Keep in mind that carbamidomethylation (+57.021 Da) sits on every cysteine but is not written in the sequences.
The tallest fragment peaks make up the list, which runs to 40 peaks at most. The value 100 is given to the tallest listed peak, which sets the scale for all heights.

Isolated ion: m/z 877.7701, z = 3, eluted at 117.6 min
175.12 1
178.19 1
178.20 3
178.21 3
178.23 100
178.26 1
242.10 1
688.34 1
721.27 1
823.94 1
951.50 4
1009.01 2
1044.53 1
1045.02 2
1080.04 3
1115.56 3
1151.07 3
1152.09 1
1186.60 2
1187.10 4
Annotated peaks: 175.12 is y1 +R, 951.50 is y17²⁺, 1009.01 is y18²⁺ +D, 1044.53 is y19²⁺ +A, 1080.04 is y20²⁺ +A, 1115.56 is y21²⁺ +A, 1151.07 is y22²⁺ +A, 1186.60 is y23²⁺ +A, 242.10 is b2-H2O, 1187.10 is y23²⁺ iso1
Best candidate: QMAAAAADAGQAISSFENQLRPIDR - high, 90%
Formula: C110H179N35O38S; Monoisotopic mass: 2630.2871 Da; Precursor mass error: +0.5 ppm; Share of listed intensity explained: 17%; Measured neutral mass: 2630.288 Da; Order not fixed by the main ion series: Q1-M2, A9-D24

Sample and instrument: The biological source of the sample is Arabidopsis thaliana. Proteolysis: trypsin. Fragmentation by HCD.